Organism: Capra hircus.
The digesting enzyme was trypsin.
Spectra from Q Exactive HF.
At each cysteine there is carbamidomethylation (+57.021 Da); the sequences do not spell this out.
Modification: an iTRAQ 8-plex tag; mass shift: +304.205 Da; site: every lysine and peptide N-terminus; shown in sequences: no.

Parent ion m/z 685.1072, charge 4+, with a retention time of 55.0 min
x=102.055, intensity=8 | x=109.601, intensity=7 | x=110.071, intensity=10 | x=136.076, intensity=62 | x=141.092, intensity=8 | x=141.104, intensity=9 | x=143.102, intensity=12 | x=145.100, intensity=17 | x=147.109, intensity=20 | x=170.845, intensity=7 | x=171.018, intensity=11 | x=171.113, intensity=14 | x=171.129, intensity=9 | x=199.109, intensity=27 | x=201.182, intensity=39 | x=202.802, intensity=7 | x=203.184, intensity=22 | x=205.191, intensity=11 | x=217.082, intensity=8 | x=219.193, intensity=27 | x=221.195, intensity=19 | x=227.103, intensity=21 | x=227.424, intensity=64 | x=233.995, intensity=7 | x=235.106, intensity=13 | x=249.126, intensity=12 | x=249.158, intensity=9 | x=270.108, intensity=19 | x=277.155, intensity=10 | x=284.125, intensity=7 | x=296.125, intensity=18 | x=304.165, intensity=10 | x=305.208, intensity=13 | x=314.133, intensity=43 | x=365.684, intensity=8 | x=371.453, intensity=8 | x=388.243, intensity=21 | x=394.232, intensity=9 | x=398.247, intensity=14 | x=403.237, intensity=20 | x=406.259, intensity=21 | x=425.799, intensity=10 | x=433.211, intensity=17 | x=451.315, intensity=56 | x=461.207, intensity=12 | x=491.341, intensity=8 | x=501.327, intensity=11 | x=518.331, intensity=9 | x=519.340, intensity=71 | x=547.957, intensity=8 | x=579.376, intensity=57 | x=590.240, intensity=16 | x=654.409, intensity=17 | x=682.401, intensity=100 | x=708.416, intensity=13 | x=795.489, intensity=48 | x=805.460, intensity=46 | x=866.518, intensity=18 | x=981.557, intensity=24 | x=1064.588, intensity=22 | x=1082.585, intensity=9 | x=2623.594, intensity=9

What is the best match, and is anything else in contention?
TLYLADTFPTDFENPEGAK (confidence 99%)

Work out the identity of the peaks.
102.055 = Imm-E | 136.076 = Imm-Y | 217.082 = internal-DT | 227.103 = internal-PE | 249.158 = internal-LY-28 | 277.155 = internal-LY | 284.125 = internal-PEG | 305.208 = cleaved tag | 314.133 = internal-PTD | 394.232 = y5-18(2+) | 403.237 = y5(2+) | 406.259 = b1 | 451.315 = y1 | 491.341 = a2 | 501.327 = b2-18 | 519.340 = b2 | 579.376 = y3 | 590.240 = internal-PTDFE | 654.409 = a3 | 682.401 = b3 | 708.416 = y4 | 795.489 = b4 | 805.460 = y5 | 866.518 = b5 | 981.557 = b6 | 1064.588 = b7-18 | 1082.585 = b7

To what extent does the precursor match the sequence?
From the calculated m/z, 685.1100, an error of -4.0 ppm follows.